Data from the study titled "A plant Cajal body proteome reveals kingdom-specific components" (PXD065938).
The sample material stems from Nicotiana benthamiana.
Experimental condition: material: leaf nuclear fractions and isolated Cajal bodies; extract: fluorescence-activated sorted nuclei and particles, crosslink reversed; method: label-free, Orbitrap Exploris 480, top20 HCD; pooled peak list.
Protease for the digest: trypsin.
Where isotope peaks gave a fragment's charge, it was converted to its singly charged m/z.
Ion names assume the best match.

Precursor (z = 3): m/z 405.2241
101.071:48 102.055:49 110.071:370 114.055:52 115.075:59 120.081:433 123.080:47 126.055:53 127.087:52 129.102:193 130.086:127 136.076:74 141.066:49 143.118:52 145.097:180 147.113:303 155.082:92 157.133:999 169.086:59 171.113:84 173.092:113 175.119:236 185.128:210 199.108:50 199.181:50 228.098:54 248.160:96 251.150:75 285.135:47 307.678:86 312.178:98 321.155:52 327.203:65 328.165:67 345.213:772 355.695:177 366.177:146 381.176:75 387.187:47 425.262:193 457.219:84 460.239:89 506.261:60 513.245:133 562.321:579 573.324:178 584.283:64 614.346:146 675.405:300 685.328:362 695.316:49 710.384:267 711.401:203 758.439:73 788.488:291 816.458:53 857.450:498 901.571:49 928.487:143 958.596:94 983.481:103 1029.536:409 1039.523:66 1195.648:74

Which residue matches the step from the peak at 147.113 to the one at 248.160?
The residue mass of threonine (T) is 101.048, which matches the gap of 101.047.

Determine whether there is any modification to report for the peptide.
No modifications to list.

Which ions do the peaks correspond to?
147.113: y1 +K, 248.160: y2 +T, 345.213: y3 +P, 460.239: y4 +D, 573.324: y5 +L, 710.384: y6 +H, 355.695: y6^2+, 857.450: y7 +F, 928.487: y8 +A, 1029.536: y9 +T, 185.128: b2 +AL, 129.102: y1-18, 130.086: y1-17, 327.203: y3-18, 506.261: y9-18^2+, 157.133: a2, 145.097: internal TA-28, 155.082: internal TA-18, 171.113: internal PT-28, 173.092: internal TA, 199.108: internal PT, 251.150: internal HL, 285.135: internal FH, 366.177: internal HLD, 457.219: internal TAFH, 513.245: internal FHLD, 110.071: Imm-H, 120.081: Imm-F

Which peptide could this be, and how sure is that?
- ALTAFHLDPTK, probability 0.99

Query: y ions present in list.
y1, y2, y3, y4, y5, y6, y7, y8 and y9.

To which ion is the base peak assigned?
At m/z 157.133 the ion is a2, which denotes the first 2 residues (AL), charge 1+, minus CO.

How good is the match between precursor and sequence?
That is an error of +0.2 ppm, since the calculated m/z is 405.2240.

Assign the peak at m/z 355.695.
The peak at m/z 355.695 comes from y6^2+, that is, the last 6 residues (HLDPTK), charge 2+.